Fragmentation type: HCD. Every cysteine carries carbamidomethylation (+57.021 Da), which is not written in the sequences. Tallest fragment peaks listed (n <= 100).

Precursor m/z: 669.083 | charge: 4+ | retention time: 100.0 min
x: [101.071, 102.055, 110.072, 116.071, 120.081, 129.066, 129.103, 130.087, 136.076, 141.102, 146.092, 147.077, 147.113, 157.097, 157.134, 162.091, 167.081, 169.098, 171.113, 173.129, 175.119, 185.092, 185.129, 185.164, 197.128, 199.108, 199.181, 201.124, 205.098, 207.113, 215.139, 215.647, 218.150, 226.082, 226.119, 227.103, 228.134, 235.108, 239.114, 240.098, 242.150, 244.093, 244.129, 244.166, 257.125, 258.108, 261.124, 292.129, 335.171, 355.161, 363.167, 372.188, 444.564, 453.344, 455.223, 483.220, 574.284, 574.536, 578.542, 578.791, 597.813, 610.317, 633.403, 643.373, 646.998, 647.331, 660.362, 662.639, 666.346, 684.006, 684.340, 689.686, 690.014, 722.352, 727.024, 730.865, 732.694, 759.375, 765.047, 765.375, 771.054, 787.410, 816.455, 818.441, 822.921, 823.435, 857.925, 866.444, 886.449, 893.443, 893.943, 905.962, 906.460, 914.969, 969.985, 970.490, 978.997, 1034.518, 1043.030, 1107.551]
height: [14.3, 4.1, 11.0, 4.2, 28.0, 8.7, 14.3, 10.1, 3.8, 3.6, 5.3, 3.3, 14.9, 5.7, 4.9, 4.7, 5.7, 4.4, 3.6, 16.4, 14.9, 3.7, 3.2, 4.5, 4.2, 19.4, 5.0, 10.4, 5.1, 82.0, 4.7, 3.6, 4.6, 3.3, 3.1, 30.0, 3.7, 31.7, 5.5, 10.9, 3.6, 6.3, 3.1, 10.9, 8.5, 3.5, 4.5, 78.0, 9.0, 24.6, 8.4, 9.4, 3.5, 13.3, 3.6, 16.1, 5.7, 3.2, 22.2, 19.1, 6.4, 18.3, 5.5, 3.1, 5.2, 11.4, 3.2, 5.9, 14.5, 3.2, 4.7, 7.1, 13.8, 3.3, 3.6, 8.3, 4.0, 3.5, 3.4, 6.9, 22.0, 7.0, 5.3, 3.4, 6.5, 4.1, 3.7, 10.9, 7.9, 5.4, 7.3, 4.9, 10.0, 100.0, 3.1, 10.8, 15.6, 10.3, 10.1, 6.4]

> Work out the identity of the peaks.
m/z 175.119: y(1) +R
m/z 215.647: y(3)^2 +VR
m/z 866.444: y(7)
m/z 597.813: y(10)^2 +SIQ
m/z 666.346: y(11)^2 +H
m/z 444.564: y(11)^3
m/z 730.865: y(12)^2 +E
m/z 787.410: y(13)^2 +L
m/z 822.921: y(14)^2 +A
m/z 914.969: y(16)^2 +PS
m/z 610.317: y(16)^3
m/z 978.997: y(17)^2 +Q
m/z 1043.030: y(18)^2 +Q
m/z 1107.551: y(19)^2 +E
m/z 771.054: y(20)^3 +P
m/z 235.108: b(2) +SF
m/z 292.129: b(3) +G
m/z 363.167: b(4) +A
m/z 722.352: y(12)-NH3^2
m/z 857.925: y(15)-NH3^2
m/z 905.962: y(16)-H2O^2
m/z 906.460: y(16)-NH3^2
m/z 969.985: y(17)-H2O^2
m/z 970.490: y(17)-NH3^2
m/z 1034.518: y(18)-NH3^2
m/z 207.113: a(2)
m/z 335.171: a(4)
m/z 129.066: int(GA)
m/z 141.102: int(AP-CO)
m/z 157.097: int(PS-CO)
m/z 157.134: int(AL-CO)
m/z 167.081: int(PS-H2O)
m/z 169.098: int(AP)
m/z 173.129: int(SI-CO)
m/z 185.092: int(PS)
m/z 185.129: int(AL)
m/z 199.108: int(PE-CO)
m/z 201.124: int(SI)
m/z 205.098: int(FG)
m/z 226.119: int(QP)
m/z 227.103: int(PE)
m/z 240.098: int(EQ-H2O)
m/z 242.150: int(IQ)
m/z 257.125: int(QQ)
m/z 258.108: int(EQ)
m/z 355.161: int(PEQ)
m/z 483.220: int(PEQQ)
m/z 101.071: Imm-Q
m/z 102.055: Imm-E
m/z 110.072: Imm-H
m/z 120.081: Imm-F
m/z 136.076: Imm-Y

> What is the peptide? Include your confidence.
SFGAPEQQPSALEHSIQYSGEVRR
Confidence: secure, 99%

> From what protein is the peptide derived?
Catalase (CAT, P04040), residues 408 to 431.

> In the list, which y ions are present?
y1, y3, y7, y10, y11, y12, y13, y14, y16, y17, y18, y19 and y20.